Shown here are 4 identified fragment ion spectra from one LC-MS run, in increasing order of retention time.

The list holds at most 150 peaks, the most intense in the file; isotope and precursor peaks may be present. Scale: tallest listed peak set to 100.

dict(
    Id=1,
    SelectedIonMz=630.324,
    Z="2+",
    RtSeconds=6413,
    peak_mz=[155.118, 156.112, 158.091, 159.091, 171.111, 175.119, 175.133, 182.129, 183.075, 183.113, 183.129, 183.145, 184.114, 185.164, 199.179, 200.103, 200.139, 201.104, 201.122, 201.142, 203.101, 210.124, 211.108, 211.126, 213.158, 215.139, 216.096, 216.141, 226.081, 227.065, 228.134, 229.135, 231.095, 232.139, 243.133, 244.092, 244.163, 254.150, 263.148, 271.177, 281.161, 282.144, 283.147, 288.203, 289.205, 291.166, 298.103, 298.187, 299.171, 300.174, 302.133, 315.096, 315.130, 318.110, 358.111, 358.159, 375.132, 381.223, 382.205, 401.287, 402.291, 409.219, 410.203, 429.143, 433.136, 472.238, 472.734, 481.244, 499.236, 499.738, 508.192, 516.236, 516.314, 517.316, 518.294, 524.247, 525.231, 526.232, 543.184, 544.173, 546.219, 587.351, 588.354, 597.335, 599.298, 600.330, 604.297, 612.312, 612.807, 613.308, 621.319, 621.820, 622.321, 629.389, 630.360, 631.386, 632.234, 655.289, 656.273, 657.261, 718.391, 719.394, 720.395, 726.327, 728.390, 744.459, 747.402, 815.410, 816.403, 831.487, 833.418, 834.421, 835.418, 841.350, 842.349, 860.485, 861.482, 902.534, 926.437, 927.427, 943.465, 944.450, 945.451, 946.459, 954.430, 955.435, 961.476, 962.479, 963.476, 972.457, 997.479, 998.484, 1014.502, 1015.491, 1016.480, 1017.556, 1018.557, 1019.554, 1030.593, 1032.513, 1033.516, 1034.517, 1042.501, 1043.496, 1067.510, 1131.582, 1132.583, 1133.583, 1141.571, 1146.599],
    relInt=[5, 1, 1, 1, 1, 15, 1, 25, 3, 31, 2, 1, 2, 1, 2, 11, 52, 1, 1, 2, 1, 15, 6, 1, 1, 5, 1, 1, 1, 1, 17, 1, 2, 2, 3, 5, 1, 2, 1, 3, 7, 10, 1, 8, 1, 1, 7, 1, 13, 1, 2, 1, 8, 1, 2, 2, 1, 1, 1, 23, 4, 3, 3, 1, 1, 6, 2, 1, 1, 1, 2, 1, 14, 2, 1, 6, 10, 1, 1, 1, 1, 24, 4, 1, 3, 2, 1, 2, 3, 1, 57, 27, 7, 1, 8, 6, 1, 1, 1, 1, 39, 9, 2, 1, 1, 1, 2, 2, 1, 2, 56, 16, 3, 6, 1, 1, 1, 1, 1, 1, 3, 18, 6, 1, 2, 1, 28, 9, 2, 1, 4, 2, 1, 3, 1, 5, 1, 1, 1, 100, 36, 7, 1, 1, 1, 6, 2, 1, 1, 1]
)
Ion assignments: 175.119 -> y1, 288.203 -> y2, 401.287 -> y3, 516.314 -> y4, 587.351 -> y5, 718.391 -> y6, 833.418 -> y7, 961.476 -> y8, 481.244 -> y8++, 1032.513 -> y9, 1131.582 -> y10, 228.134 -> b2, 299.171 -> b3, 158.091 -> y1-NH3, 815.410 -> y7-H2O, 943.465 -> y8-H2O, 944.450 -> y8-NH3, 472.238 -> y8-H2O++, 1014.502 -> y9-H2O, 1015.491 -> y9-NH3, 210.124 -> b2-H2O, 211.108 -> b2-NH3, 281.161 -> b3-H2O, 282.144 -> b3-NH3, 409.219 -> b4-H2O, 410.203 -> b4-NH3, 524.247 -> b5-H2O, 525.231 -> b5-NH3, 655.289 -> b6-H2O, 656.273 -> b6-NH3, 726.327 -> b7-H2O, 841.350 -> b8-H2O, 954.430 -> b9-H2O, 1067.510 -> b10-H2O, 200.139 -> a2, 271.177 -> a3, 621.319 -> precursor-H2O++, 171.111 -> int VA, 200.103 -> int AQ, 216.096 -> int QD-CO, 244.092 -> int QD, 315.130 -> int AQD, 318.110 -> int DMA, 375.132 -> int QDM, 433.136 -> int DMAD, 201.104 -> int AQ iso1, 201.142 -> a2 iso1, 211.126 -> b2-H2O iso1, 229.135 -> b2 iso1, 283.147 -> b3-NH3 iso1, 289.205 -> y2 iso1, 300.174 -> b3 iso1, 402.291 -> y3 iso1, 517.316 -> y4 iso1, 526.232 -> b5-NH3 iso1, 588.354 -> y5 iso1, 621.820 -> precursor-H2O++ iso1, 622.321 -> precursor-H2O++ iso2, 719.394 -> y6 iso1, 720.395 -> y6 iso2, 834.421 -> y7 iso1, 835.418 -> y7 iso2, 842.349 -> b8-H2O iso1, 945.451 -> y8-NH3 iso1, 946.459 -> y8-NH3 iso2, 955.435 -> b9-H2O iso1, 962.479 -> y8 iso1, 963.476 -> y8 iso2, 1033.516 -> y9 iso1, 1034.517 -> y9 iso2, 1132.583 -> y10 iso1, 1133.583 -> y10 iso2
Call: QVAQDMADILR
Reliability: 99%
Could also be: none in contention
Calculated mass: 1258.6340 Da | Intensity explained: 80% | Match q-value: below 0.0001 | From protein: Fructose-1,6-bisphosphate aldolase/phosphatase (fbp, O67659) | Residues: 320-330 | Neutral mass: 1258.633 Da | Order not shown by the fragments: none

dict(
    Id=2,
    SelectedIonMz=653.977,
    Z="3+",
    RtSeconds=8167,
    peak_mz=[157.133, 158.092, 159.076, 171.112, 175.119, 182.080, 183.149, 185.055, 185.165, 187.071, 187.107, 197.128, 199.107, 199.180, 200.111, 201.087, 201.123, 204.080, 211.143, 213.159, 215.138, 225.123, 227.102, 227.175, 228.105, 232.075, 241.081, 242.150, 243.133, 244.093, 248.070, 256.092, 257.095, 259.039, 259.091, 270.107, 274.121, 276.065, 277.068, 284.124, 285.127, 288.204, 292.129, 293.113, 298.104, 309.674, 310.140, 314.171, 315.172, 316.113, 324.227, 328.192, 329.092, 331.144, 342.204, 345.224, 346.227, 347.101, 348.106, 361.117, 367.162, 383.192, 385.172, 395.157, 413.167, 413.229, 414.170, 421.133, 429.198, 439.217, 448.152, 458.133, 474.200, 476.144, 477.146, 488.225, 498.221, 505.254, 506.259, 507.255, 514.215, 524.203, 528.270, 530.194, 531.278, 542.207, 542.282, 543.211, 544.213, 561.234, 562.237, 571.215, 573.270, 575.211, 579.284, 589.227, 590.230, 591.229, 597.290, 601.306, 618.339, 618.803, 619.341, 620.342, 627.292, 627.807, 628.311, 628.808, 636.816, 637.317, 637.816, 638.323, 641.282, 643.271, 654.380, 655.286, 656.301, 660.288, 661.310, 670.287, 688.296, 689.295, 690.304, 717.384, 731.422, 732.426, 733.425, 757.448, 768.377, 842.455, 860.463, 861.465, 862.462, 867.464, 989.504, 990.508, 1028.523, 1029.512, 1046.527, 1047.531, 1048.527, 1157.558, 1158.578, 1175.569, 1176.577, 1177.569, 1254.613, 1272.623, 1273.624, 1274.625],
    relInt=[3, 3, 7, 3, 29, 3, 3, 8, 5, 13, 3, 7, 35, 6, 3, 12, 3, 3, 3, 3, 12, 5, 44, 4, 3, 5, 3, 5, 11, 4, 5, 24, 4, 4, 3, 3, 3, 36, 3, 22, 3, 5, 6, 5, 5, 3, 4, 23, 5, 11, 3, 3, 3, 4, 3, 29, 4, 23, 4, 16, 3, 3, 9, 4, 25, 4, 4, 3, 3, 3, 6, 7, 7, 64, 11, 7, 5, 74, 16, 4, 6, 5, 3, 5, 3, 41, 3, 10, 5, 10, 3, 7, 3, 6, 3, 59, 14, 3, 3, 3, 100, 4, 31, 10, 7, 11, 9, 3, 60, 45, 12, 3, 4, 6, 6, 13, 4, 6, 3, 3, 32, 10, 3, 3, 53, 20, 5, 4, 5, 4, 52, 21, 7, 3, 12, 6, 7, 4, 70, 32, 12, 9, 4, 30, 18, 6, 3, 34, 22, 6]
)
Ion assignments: 175.119 -> y1, 288.204 -> y2, 345.224 -> y3, 505.254 -> y4, 618.339 -> y5, 309.674 -> y5++, 731.422 -> y6, 860.463 -> y7, 989.504 -> y8, 1046.527 -> y9, 1175.569 -> y10, 1272.623 -> y11, 636.816 -> y11++, 276.065 -> b2, 347.101 -> b3, 476.144 -> b4, 589.227 -> b5, 688.296 -> b6, 158.092 -> y1-NH3, 488.225 -> y4-NH3, 601.306 -> y5-NH3, 842.455 -> y7-H2O, 1028.523 -> y9-H2O, 1157.558 -> y10-H2O, 579.284 -> y10-H2O++, 1254.613 -> y11-H2O, 627.807 -> y11-H2O++, 329.092 -> b3-H2O, 458.133 -> b4-H2O, 571.215 -> b5-H2O, 670.287 -> b6-H2O, 248.070 -> a2, 448.152 -> a4, 561.234 -> a5, 159.076 -> int EG-CO, 171.112 -> int GI, 185.165 -> int LV-CO, 187.071 -> int EG, 197.128 -> int VP, 199.107 -> int PE-CO, 199.180 -> int IL-CO, 201.087 -> int AE, 204.080 -> int C[Carbamidomethyl]A-CO, 213.159 -> int LV, 215.138 -> int EL-CO, 225.123 -> int EL-H2O, 227.102 -> int PE, 227.175 -> int IL, 232.075 -> int C[Carbamidomethyl]A, 241.081 -> int EE-H2O, 243.133 -> int EL, 259.091 -> int EE, 274.121 -> int LC[Carbamidomethyl], 284.124 -> int PEG, 298.104 -> int EGE-H2O, 314.171 -> int AEL, 316.113 -> int EGE, 331.144 -> int LC[Carbamidomethyl]G, 342.204 -> int ELV, 361.117 -> int C[Carbamidomethyl]AE, 383.192 -> int VPEG, 413.167 -> int PEGE, 429.198 -> int GEEI, 474.200 -> int C[Carbamidomethyl]AEL, 542.207 -> int PEGEE, 200.111 -> int PE-CO iso1, 228.105 -> int PE iso1, 277.068 -> b2 iso1, 285.127 -> int PEG iso1, 315.172 -> int AEL iso1, 346.227 -> y3 iso1, 348.106 -> b3 iso1, 414.170 -> int PEGE iso1, 477.146 -> b4 iso1, 506.259 -> y4 iso1, 543.211 -> int PEGEE iso1, 544.213 -> int PEGEE iso2, 562.237 -> a5 iso1, 590.230 -> b5 iso1, 591.229 -> b5 iso2, 619.341 -> y5 iso1, 620.342 -> y5 iso2, 628.311 -> y11-H2O++ iso1, 628.808 -> y11-H2O++ iso2, 637.317 -> y11++ iso1, 637.816 -> y11++ iso2, 638.323 -> y11++ iso3, 689.295 -> b6 iso1, 690.304 -> b6 iso2, 732.426 -> y6 iso1, 733.425 -> y6 iso2, 861.465 -> y7 iso1, 862.462 -> y7 iso2, 990.508 -> y8 iso1, 1047.531 -> y9 iso1, 1048.527 -> y9 iso2, 1176.577 -> y10 iso1, 1273.624 -> y11 iso1, 1274.625 -> y11 iso2
Call: DC[Carbamidomethyl]AELVPEGEEILC[Carbamidomethyl]GIR
Reliability: 99%
Could also be: none in contention
Calculated mass: 1958.9078 Da | Intensity explained: 87% | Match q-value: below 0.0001 | From protein: Uncharacterized protein (aq_374, O66697) | Residues: 302-318 | Neutral mass: 1958.909 Da | Order not shown by the fragments: D1-C2

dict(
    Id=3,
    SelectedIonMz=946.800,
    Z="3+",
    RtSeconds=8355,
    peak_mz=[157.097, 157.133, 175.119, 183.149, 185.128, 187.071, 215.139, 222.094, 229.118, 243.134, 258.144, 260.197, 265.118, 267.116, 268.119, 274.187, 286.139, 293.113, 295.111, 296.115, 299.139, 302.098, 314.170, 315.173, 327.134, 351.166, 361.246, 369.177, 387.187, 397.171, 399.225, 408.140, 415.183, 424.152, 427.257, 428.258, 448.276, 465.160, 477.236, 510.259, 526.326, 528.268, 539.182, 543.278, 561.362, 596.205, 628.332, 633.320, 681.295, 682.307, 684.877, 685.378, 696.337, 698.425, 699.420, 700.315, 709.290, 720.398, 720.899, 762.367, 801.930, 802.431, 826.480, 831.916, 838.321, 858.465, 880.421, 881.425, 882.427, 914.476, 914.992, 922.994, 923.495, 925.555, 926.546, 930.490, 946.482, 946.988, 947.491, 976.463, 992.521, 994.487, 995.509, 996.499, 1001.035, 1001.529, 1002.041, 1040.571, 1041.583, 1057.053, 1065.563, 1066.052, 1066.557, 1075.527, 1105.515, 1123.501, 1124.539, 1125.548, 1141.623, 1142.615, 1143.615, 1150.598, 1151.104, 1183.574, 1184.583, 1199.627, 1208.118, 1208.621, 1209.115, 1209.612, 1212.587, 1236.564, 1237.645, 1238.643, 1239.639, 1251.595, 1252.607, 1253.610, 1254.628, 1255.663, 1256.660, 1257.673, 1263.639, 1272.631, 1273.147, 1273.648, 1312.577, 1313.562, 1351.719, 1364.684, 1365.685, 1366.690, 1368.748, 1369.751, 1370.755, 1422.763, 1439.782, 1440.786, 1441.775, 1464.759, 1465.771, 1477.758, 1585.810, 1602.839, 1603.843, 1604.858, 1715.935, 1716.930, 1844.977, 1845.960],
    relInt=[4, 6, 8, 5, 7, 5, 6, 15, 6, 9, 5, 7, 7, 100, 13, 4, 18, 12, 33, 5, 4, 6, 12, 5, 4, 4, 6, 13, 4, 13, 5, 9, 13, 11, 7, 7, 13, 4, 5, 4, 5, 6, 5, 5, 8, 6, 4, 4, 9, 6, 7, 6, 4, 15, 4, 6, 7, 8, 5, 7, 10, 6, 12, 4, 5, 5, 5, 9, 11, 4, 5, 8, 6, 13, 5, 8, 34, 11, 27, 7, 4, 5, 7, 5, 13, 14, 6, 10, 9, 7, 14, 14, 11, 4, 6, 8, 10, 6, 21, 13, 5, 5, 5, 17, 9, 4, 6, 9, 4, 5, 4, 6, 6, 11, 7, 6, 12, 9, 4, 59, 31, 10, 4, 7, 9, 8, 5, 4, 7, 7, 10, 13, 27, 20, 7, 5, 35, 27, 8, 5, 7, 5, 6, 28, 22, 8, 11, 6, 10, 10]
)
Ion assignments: 260.197 -> y2, 361.246 -> y3, 448.276 -> y4, 561.362 -> y5, 698.425 -> y6, 826.480 -> y7, 925.555 -> y8, 1040.571 -> y9, 1141.623 -> y10, 1255.663 -> y11, 628.332 -> y11++, 1368.748 -> y12, 684.877 -> y12++, 1439.782 -> y13, 720.398 -> y13++, 1602.839 -> y14, 801.930 -> y14++, 1715.935 -> y15, 858.465 -> y15++, 1844.977 -> y16, 922.994 -> y16++, 1001.035 -> y18++, 1065.563 -> y19++, 1150.598 -> y21++, 1208.118 -> y22++, 1272.631 -> y23++, 295.111 -> b2, 424.152 -> b3, 539.182 -> b4, 596.205 -> b5, 709.290 -> b6, 838.321 -> b7, 1236.564 -> b11, 1237.645 -> y11-H2O, 1238.643 -> y11-NH3, 1351.719 -> y12-NH3, 1422.763 -> y13-NH3, 1585.810 -> y14-NH3, 914.476 -> y16-NH3++, 992.521 -> y18-NH3++, 1057.053 -> y19-NH3++, 1199.627 -> y22-NH3++, 1263.639 -> y23-H2O++, 267.116 -> a2, 681.295 -> a6, 157.097 -> int GV, 157.133 -> int AI-CO, 185.128 -> int AI, 187.071 -> int EG, 215.139 -> int TL, 229.118 -> int VE, 243.134 -> int IE, 265.118 -> int YE-CO, 286.139 -> int DGI, 293.113 -> int YE, 302.098 -> int EDG, 399.225 -> int IEGV, 408.140 -> int YED, 415.183 -> int EDGI, 465.160 -> int YEDG, 477.236 -> int ELYA, 268.119 -> a2 iso1, 296.115 -> b2 iso1, 685.378 -> y12++ iso1, 720.899 -> y13++ iso1, 802.431 -> y14++ iso1, 923.495 -> y16++ iso1, 1001.529 -> y18++ iso1, 1041.583 -> y9 iso1, 1151.104 -> y21++ iso1, 1208.621 -> y22++ iso1, 1209.115 -> y22++ iso2, 1209.612 -> y22++ iso3, 1239.639 -> y11-NH3 iso1, 1256.660 -> y11 iso1, 1257.673 -> y11 iso2, 1369.751 -> y12 iso1, 1370.755 -> y12 iso2, 1440.786 -> y13 iso1, 1603.843 -> y14 iso1, 1604.858 -> y14 iso2, 1716.930 -> y15 iso1
Call: MYEDGIEGVELYAINTDVQHLSTLK
Reliability: 99%
Could also be: none in contention
Calculated mass: 2837.3793 Da | Intensity explained: 64% | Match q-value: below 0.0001 | From protein: Cell division protein FtsZ (ftsZ, O66809) | Residues: 26-50 | Neutral mass: 2837.378 Da | Order not shown by the fragments: M1-Y2, G8-V9, L24-K25

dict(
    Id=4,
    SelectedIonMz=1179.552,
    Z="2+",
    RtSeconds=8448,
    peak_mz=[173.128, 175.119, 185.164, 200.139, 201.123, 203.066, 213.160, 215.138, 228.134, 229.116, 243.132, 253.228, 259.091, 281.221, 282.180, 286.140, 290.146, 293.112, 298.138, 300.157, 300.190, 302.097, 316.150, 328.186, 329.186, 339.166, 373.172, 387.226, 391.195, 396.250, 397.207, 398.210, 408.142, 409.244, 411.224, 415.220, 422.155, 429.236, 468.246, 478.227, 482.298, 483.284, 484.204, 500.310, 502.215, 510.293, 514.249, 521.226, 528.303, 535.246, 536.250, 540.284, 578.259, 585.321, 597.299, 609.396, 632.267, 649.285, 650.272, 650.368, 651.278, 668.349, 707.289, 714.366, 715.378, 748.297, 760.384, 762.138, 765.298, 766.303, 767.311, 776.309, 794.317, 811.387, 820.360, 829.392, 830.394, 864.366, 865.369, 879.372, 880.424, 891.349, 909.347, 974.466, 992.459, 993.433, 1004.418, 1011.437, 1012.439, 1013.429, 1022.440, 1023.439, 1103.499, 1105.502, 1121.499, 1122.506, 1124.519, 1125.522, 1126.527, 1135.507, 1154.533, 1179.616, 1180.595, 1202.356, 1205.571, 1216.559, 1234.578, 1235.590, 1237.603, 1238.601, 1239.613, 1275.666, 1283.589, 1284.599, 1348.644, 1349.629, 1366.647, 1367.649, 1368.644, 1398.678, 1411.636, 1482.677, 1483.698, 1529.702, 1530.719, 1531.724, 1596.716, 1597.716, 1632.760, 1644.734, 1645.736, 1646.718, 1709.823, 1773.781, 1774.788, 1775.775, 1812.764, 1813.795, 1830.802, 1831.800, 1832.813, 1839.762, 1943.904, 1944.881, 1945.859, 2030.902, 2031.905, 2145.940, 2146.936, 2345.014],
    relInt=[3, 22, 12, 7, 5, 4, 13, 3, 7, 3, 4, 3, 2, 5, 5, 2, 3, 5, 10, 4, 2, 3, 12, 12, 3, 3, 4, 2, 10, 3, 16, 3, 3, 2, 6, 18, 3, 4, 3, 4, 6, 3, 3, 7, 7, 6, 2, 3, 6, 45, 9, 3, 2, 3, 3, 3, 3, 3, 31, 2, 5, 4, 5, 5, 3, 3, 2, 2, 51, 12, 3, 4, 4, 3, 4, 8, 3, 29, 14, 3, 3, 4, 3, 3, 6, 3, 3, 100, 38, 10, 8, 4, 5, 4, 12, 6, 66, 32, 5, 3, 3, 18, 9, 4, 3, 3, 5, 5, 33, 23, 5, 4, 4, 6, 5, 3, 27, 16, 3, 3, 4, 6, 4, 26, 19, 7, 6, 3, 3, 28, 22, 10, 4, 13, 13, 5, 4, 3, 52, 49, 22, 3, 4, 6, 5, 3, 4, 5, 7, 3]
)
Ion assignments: 175.119 -> y1, 290.146 -> y2, 391.195 -> y3, 478.227 -> y4, 535.246 -> y5, 650.272 -> y6, 765.298 -> y7, 864.366 -> y8, 1011.437 -> y9, 1124.519 -> y10, 1237.603 -> y11, 1366.647 -> y12, 1529.702 -> y13, 1644.734 -> y14, 1773.781 -> y15, 1830.802 -> y16, 1943.904 -> y17, 2030.902 -> y18, 2145.940 -> y19, 213.160 -> b2, 328.186 -> b3, 415.220 -> b4, 528.303 -> b5, 585.321 -> b6, 714.366 -> b7, 829.392 -> b8, 992.459 -> b9, 1121.499 -> b10, 1234.578 -> b11, 632.267 -> y6-H2O, 993.433 -> y9-H2O, 1348.644 -> y12-H2O, 1349.629 -> y12-NH3, 397.207 -> b4-H2O, 510.293 -> b5-H2O, 811.387 -> b8-H2O, 1103.499 -> b10-H2O, 1216.559 -> b11-H2O, 185.164 -> a2, 300.190 -> a3, 387.226 -> a4, 500.310 -> a5, 173.128 -> int SL-CO, 201.123 -> int SL, 203.066 -> int DS, 215.138 -> int EI-CO, 229.116 -> int LD, 243.132 -> int EI, 293.112 -> int YE, 298.138 -> int LDS-H2O, 300.157 -> int LGE, 302.097 -> int GED, 316.150 -> int LDS, 373.172 -> int DSLG, 408.142 -> int EDY, 429.236 -> int LDSL, 521.226 -> int DYEI, 329.186 -> b3 iso1, 398.210 -> b4-H2O iso1, 536.250 -> y5 iso1, 651.278 -> y6 iso1, 766.303 -> y7 iso1, 767.311 -> y7 iso2, 830.394 -> b8 iso1, 865.369 -> y8 iso1, 1012.439 -> y9 iso1, 1122.506 -> b10 iso1, 1125.522 -> y10 iso1, 1126.527 -> y10 iso2, 1235.590 -> b11 iso1, 1238.601 -> y11 iso1, 1239.613 -> y11 iso2, 1367.649 -> y12 iso1, 1368.644 -> y12 iso2, 1645.736 -> y14 iso1, 1774.788 -> y15 iso1, 1831.800 -> y16 iso1, 1832.813 -> y16 iso2, 2031.905 -> y18 iso1, 2146.936 -> y19 iso1
Call: VLDSLGEDYEIIFVDDGSTDR
Reliability: 99%
Could also be: none in contention
Calculated mass: 2357.0911 Da | Intensity explained: 77% | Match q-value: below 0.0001 | From protein: Dolichol-phosphate mannosyltransferase (dmt, O67737) | Residues: 25-45 | Neutral mass: 2357.089 Da | Order not shown by the fragments: V1-L2

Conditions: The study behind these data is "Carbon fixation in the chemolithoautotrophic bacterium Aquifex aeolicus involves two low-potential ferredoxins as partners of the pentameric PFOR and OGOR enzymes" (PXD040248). This sample is of Aquifex aeolicus origin. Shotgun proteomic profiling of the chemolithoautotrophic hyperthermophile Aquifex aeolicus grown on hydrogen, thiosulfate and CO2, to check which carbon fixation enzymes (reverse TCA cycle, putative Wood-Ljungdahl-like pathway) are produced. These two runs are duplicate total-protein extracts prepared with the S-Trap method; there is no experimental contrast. Digestion protease: trypsin. Instrument: Q Exactive (fragmentation by HCD).